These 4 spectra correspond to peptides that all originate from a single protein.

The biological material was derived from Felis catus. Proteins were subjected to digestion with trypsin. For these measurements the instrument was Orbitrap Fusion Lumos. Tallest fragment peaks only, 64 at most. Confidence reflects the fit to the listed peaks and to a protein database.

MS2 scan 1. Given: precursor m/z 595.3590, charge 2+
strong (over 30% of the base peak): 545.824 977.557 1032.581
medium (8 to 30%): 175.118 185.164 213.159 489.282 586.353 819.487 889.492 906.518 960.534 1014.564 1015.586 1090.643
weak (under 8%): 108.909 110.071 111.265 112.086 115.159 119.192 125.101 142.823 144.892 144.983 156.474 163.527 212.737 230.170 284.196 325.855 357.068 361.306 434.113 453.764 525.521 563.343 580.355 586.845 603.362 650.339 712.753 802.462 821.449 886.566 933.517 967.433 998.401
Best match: VLASSAK[+229.1629]ER
Certainty: very high
Peak labels: 175.118 = y1+; 819.487 = y5+; 906.518 = y6+; 453.764 = y6++; 977.557 = y7+; 489.282 = y7++; 1090.643 = y8+; 545.824 = y8++; 213.159 = b2+; 284.196 = b3+; 802.462 = y5-NH3+; 889.492 = y6-NH3+; 960.534 = y7-NH3+; 185.164 = a2+; 586.353 = p-H2O++; 586.845 = p-NH3++; 603.362 = internal SSAK[+229.1629]; 112.086 = imm R-NH3; 230.170 = whole tag

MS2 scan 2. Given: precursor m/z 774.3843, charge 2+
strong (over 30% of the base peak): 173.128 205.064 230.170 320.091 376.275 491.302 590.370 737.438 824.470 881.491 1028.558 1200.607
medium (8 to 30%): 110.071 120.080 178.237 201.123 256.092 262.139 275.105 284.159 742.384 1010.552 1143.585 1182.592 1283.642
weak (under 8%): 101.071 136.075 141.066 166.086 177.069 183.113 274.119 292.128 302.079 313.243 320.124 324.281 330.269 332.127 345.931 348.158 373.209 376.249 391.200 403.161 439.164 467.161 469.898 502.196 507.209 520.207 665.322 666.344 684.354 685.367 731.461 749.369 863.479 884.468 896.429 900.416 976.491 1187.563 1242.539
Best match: TVM[+15.9949]GDFGSFVDK[+229.1629]
Certainty: very high
Peak labels: 376.275 = y1+; 491.302 = y2+; 590.370 = y3+; 737.438 = y4+; 824.470 = y5+; 881.491 = y6+; 1028.558 = y7+; 1143.585 = y8+; 1200.607 = y9+; 201.123 = b2+; 348.158 = b3+; 520.207 = b5+; 863.479 = y6-H2O+; 1010.552 = y7-H2O+; 1182.592 = y9-H2O+; 1283.642 = y10-CH4SO+; 665.322 = y10-H2O++; 183.113 = b2-H2O+; 284.159 = b3-CH4SO+; 502.196 = b5-H2O+; 173.128 = a2+; 742.384 = p-CH4SO++; 177.069 = internal M[+15.9949]G-CO; 205.064 = internal M[+15.9949]G; 274.119 = internal FGS-H2O; 292.128 = internal FGS; 320.091 = internal M[+15.9949]GD; 320.124 = internal GDF; 391.200 = internal GSFV; 467.161 = internal M[+15.9949]GDF; 120.080 = imm F; 230.170 = whole tag

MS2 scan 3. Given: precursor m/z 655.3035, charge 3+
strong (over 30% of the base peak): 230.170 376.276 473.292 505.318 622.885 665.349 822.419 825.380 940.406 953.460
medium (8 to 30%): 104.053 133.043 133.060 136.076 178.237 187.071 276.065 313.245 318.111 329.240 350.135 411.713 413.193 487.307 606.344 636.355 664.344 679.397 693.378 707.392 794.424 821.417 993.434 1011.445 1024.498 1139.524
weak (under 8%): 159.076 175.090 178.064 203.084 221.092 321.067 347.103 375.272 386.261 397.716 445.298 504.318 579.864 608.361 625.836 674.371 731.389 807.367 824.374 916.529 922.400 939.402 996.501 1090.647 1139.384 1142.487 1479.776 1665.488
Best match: DK[+229.1629]YGEMADC[+57.0215]C[+57.0215]EK[+229.1629]
Certainty: very high
Peak labels: 376.276 = y1+; 505.318 = y2+; 665.349 = y3+; 825.380 = y4+; 413.193 = y4++; 940.406 = y5+; 1011.445 = y6+; 1142.487 = y7+; 473.292 = b2+; 636.355 = b3+; 693.378 = b4+; 822.419 = b5+; 411.713 = b5++; 953.460 = b6+; 1024.498 = b7+; 1139.524 = b8+; 487.307 = y2-H2O+; 807.367 = y4-H2O+; 922.400 = y5-H2O+; 993.434 = y6-H2O+; 445.298 = a2+; 608.361 = a3+; 794.424 = a5+; 996.501 = a7+; 159.076 = internal GE-CO; 175.090 = internal MA-CO; 187.071 = internal GE; 203.084 = internal MA; 221.092 = internal YG; 276.065 = internal DC[+57.0215]; 318.111 = internal GEM; 321.067 = internal C[+57.0215]C[+57.0215]; 347.103 = internal ADC[+57.0215]; 350.135 = internal YGE; 707.392 = internal K[+229.1629]YGE; 104.053 = imm M; 133.043 = imm C(cam); 136.076 = imm Y; 230.170 = whole tag

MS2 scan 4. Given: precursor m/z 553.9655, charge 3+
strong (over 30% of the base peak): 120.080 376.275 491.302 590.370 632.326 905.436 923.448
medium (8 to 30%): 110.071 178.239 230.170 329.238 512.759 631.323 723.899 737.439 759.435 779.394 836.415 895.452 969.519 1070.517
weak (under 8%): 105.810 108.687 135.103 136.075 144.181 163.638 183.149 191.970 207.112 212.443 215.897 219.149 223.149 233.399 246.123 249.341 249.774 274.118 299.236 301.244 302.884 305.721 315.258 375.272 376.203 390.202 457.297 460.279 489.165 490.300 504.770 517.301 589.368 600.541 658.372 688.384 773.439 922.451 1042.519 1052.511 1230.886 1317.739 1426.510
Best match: [+229.1629]-VMGDFGSFVDK[+229.1629]
Certainty: very high
Peak labels: 376.275 = y1+; 491.302 = y2+; 590.370 = y3+; 737.439 = y4+; 329.238 = b1+; 460.279 = b2+; 517.301 = b3+; 632.326 = b4+; 779.394 = b5+; 836.415 = b6+; 923.448 = b7+; 1070.517 = b8+; 905.436 = b7-H2O+; 1052.511 = b8-H2O+; 301.244 = a1+; 895.452 = a7+; 1042.519 = a8+; 120.080 = imm F; 230.170 = whole tag

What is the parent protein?
Albumin (ALB, P49064).

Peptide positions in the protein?
DKYGEMADCCEK (106-117), VLASSAKER (213-221), TVMGDFGSFVDK (570-581), VMGDFGSFVDK (571-581).

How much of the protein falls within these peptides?
covered=33; length=608 residues; coverage=5%